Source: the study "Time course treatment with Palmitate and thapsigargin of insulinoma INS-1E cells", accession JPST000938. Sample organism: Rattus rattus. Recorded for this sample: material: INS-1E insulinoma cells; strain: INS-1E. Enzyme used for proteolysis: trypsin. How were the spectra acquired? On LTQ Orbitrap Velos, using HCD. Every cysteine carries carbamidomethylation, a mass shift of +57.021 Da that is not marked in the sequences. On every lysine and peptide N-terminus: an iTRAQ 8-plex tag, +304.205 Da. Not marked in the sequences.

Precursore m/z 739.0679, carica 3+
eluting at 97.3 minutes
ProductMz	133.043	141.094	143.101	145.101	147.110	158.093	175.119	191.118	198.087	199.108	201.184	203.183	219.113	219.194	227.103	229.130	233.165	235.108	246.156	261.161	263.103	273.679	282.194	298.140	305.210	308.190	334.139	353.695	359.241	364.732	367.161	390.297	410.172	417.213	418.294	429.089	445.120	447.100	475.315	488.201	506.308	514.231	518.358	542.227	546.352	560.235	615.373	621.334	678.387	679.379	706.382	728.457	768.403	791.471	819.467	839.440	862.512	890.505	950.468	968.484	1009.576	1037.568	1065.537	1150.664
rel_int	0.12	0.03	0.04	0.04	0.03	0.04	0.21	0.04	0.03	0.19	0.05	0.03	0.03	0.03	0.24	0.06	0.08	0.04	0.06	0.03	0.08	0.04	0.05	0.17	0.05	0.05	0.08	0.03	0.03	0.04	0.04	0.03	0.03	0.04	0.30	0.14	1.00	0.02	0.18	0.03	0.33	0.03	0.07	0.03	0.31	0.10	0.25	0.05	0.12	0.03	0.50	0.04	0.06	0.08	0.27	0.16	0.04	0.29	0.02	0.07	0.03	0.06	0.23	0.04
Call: LGACLAFLPEAFDFIAR - 0.99
PTMs: only the fixed ones
Explained intensity: 70%
Bonds covered: 16 of 16
Protein match: Deaminated glutathione amidase (Nit1, Q7TQ94)
Position in protein: 78-94
Peak labels: 133.043 imm. C(cam), 158.093 y1-17, 175.119 y1, 191.118 internal AF-28, 199.108 internal PE-28, 219.113 internal AF, 227.103 internal PE, 229.130 y2-17, 233.165 internal FL-28, 235.108 internal FD-28, 246.156 y2, 261.161 internal FL, 263.103 internal FD, 298.140 internal PEA, 305.210 tag ion, 334.139 internal AFD, 359.241 y3, 390.297 a1, 410.172 internal FDF, 418.294 b1, 475.315 b2, 506.308 y4, 518.358 a3, 546.352 b3, 560.235 internal PEAFD, 621.334 y5, 678.387 a4, 679.379 a4+i, 706.382 b4, 768.403 y6, 791.471 a5, 819.467 b5, 839.440 y7, 862.512 a6, 890.505 b6, 950.468 y8-18, 968.484 y8, 1009.576 a7, 1037.568 b7, 1065.537 y9, 1150.664 b8